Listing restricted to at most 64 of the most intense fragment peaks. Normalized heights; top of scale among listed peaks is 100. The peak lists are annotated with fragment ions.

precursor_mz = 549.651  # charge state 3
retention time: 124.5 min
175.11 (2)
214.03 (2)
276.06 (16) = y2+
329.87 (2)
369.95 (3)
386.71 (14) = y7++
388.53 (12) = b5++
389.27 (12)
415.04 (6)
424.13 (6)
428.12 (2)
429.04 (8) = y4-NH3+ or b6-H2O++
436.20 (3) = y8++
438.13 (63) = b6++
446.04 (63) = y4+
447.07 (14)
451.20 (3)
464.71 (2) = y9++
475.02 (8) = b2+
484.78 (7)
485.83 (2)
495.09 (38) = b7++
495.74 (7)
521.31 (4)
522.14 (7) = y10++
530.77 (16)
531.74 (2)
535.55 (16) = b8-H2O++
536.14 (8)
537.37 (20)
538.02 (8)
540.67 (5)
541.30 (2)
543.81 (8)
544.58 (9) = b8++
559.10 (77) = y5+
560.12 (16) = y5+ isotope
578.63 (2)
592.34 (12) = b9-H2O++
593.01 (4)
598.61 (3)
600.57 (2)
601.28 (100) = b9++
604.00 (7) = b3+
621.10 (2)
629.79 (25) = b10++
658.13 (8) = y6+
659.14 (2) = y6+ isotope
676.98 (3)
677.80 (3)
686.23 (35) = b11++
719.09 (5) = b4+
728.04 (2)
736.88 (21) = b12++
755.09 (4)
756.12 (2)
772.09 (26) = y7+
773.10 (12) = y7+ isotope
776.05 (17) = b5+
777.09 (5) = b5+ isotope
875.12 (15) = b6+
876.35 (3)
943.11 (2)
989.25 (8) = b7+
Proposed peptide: [TMTpro]-AVEDGVNVIGLTR
Chance of being right: 99%
PTMs: a TMTpro tag on the N-terminus | Residues whose order the peaks leave open: A1-V2

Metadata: Species: Bacillus phage SPO1. The study asks which proteins in Bacillus phage SPO1-infected cell lysate bind the bacterial immune signal 3′3′-cGAMP, as part of discovering the anti-CBASS protein Acb4. Lysates were incubated with buffer, 3′3′-cGAMP or 3′3′-cGG, heated across a temperature gradient, and the soluble proteins were compared by TMT-multiplexed proteome integral solubility alteration (PISA) proteomics. The sample: material: phage-infected cell lysate; extract: soluble protein after heat treatment (PISA); multiplexed conditions: buffer control, 3′3′-cGAMP 200 µM, 3′3′-cGG 200 µM; heat gradient 48–58 °C. Digestion was done with trypsin. Instrument and fragmentation method: Orbitrap Eclipse, CID. Fragment tolerance: 0.5 m/z.